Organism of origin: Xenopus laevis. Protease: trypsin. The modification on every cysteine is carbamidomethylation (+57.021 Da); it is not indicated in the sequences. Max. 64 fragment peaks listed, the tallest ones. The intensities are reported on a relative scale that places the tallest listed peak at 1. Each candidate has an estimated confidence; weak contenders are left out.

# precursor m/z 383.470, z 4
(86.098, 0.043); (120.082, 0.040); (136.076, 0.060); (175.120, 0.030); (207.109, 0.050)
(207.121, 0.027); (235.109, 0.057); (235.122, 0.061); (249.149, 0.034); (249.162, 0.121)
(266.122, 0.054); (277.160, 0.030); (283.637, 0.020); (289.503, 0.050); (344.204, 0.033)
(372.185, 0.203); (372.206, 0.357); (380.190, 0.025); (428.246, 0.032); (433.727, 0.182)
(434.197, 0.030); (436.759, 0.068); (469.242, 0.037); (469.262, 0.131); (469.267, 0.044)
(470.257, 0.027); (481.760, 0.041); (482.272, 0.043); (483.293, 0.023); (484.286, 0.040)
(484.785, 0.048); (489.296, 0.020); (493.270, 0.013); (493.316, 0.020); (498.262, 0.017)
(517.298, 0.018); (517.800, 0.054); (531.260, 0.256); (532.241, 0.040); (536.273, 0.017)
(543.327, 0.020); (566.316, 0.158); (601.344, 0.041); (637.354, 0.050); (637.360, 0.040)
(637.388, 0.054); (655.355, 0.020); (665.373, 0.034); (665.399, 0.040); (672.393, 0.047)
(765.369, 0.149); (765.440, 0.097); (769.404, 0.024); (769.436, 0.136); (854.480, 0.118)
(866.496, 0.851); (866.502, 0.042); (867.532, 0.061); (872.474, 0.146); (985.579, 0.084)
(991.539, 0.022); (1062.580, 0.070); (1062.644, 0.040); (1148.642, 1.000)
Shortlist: {"RGTGPPVPPANSKPR": "almost certain"}
Chemical formula: C66H111N23O19
Calculated mass: 1529.8427 Da
Backbone bonds with an ion: 8 of 14
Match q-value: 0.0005
Observed mass: 1529.851 Da
Identified fragments: 175.120 [y1], 601.344 [y5], 672.393 [y6], 769.436 [y7], 866.496 [y8], 289.503 [y8+++], 483.293 [y9++], 1062.580 [y10], 372.206 [b4], 469.242 [b5], 235.122 [b5++], 566.316 [b6], 665.373 [b7], 470.257 [y4-NH3], 655.355 [y6-NH3], 344.204 [a4], 637.388 [a7], 380.190 [int PPAN]